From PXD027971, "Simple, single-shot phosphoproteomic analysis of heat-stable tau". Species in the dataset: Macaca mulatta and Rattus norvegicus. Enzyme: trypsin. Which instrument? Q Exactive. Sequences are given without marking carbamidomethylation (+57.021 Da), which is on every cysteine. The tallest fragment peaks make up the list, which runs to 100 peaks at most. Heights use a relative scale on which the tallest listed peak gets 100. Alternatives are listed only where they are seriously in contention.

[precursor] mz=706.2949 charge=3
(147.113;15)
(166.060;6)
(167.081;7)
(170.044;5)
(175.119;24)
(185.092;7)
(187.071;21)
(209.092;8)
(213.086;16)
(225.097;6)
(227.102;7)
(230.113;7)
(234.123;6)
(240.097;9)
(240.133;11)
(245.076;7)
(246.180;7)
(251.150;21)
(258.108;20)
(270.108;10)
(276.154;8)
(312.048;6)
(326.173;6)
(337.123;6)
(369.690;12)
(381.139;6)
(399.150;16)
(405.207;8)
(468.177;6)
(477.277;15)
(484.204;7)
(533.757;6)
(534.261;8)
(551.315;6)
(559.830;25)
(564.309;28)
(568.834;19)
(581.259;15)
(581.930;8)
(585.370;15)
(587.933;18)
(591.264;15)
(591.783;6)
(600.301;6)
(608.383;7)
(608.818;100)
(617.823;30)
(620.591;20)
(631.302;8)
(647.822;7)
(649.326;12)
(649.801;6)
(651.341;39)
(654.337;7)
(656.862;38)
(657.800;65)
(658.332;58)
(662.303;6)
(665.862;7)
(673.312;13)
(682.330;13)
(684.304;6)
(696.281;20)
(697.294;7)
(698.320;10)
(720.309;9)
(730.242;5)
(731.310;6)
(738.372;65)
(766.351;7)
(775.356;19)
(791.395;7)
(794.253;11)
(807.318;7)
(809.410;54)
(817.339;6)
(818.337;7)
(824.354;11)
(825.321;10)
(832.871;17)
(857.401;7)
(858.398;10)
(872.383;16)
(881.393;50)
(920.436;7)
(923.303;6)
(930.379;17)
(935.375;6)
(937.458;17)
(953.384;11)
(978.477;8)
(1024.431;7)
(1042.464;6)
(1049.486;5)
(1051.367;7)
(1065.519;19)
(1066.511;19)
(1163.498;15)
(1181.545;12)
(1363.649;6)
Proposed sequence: AGEPDGES[Phospho]LDEQASSSSSKR
Conf.: 0.99
Modified residues: phosphorylation on S8
Precursor mass error: +1.7 ppm
Explained intensity: 39%
Backbone bonds with an ion: 12 of 19
From protein: CDC42 effector protein 4 (CDC42EP4, F7F354)
Residues the ladder does not order: A1-E3, P4-D5, G6-E7, S8-L9, S17-K19
Annotated peaks:
738.372,y7+
809.410,y8+
881.393,y17-H3PO4++
651.341,y6+
564.309,y5+
175.119,y1+
620.591,y17+++
258.108,b3+
1066.511,y10+
775.356,y15-H3PO4++
930.379,y17++
937.458,y9+
832.871,y16-H3PO4++
399.150,int(GEPD)
477.277,y4+
591.264,y11++
682.330,y13-H3PO4++
369.690,y7++
1181.545,y11+
953.384,b10-H3PO4+
824.354,y15++
270.108,int(PDG)
240.097,b3-H2O+
405.207,y8++
791.395,y8-H2O+
1051.367,b10+
230.113,a3+
920.436,y9-NH3+
731.310,y13++
326.173,y6++
533.757,y10++
1363.649,y13-H3PO4+
1049.486,y10-NH3+